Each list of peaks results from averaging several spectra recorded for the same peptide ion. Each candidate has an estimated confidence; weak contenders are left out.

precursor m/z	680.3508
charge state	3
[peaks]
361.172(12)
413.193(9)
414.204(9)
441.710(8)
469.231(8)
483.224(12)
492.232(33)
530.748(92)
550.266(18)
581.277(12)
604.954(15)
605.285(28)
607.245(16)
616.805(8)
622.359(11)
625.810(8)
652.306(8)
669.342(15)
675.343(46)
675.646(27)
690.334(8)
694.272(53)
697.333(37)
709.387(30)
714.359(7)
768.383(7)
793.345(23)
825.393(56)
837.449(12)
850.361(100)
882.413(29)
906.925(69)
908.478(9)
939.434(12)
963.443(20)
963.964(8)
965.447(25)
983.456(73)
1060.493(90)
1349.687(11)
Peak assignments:
622.359,y5
709.387,y6 +S
837.449,y7 +Q
908.478,y8 +A
1349.687,y12
675.343,y12^2
825.393,y15^2 +N[Deamidated]GQ
906.925,y16^2 +Y
604.954,y16^3
690.334,b6
605.285,y16^3 13C
Best match: LLYN[Deamidated]GQPAC[Carbamidomethyl]LAQSPQLHK 60% or LLYNGQ[Deamidated]PAC[Carbamidomethyl]LAQSPQLHK 30%

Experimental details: The biological material was derived from Zea mays. Fragmentation by CID.